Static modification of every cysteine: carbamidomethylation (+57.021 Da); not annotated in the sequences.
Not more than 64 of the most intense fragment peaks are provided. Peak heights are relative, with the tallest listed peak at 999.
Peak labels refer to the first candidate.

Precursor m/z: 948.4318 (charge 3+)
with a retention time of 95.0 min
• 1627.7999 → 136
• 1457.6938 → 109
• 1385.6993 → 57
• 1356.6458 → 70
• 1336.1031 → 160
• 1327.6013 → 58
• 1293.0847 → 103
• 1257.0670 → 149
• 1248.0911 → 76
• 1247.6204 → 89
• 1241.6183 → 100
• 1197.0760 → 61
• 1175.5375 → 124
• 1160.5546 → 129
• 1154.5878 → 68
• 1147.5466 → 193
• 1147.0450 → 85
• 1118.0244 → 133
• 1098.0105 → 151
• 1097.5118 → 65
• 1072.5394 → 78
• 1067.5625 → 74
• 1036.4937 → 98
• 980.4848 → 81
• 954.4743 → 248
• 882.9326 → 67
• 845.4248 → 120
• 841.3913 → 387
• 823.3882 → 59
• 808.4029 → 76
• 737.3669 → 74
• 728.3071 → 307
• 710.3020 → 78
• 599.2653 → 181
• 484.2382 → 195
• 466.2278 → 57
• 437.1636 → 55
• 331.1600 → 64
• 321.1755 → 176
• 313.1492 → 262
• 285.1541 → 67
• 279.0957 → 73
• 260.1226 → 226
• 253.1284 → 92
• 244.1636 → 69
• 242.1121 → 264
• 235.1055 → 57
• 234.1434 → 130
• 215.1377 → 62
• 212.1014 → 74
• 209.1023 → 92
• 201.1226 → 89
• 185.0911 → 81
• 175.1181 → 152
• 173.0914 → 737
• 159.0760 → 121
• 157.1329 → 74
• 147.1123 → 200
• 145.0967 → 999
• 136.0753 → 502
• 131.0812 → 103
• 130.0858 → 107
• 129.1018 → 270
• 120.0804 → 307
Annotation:
147.11: y1
234.14: y2
321.18: y3
484.24: y4
599.27: y5
728.31: y6
841.39: y7
954.47: y8
1067.56: y9
1154.59: y10
1241.62: y11
1356.65: y12
1457.69: y13
1627.80: y15
882.93: y16 2+
1036.49: y19 2+
1118.02: y20 2+
1175.54: y21 2+
1257.07: y22 2+
1336.10: y24 2+
173.09: b2
260.12: b3
331.16: b4
129.10: y1-H2O
130.09: y1-NH3
466.23: y4-H2O
710.30: y6-H2O
823.39: y7-H2O
242.11: b3-H2O
313.15: b4-H2O
145.10: a2
131.08: int AS-CO
159.08: int AS
201.12: int SL
215.14: int LT
235.11: int AY
279.10: int YD
437.16: int SAYD
136.08: immonium Y
Likeliest peptide: TASAYDYGYSHGLTDSSLLLEDYSSK
Probability correct: 0.99
Elemental formula: C125H183N29O47
Share of listed intensity explained: 74%
Backbone bonds with an ion: 21 of 25
Source protein: Myomesin-1 (Myom1, Q62234)
Organism: Mus musculus
Order taken from the database: T1-A2, G8-S10, G12-L13

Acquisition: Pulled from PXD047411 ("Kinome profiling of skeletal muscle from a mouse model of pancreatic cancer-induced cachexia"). organism=Mus musculus. Sample details: strain: C57BL/6J; material: quadriceps muscle; extract: multiplexed kinase inhibitor bead enrichment. Proteins were digested with trypsin. The mass spectrometer used was Q Exactive HF, with HCD as the fragmentation method.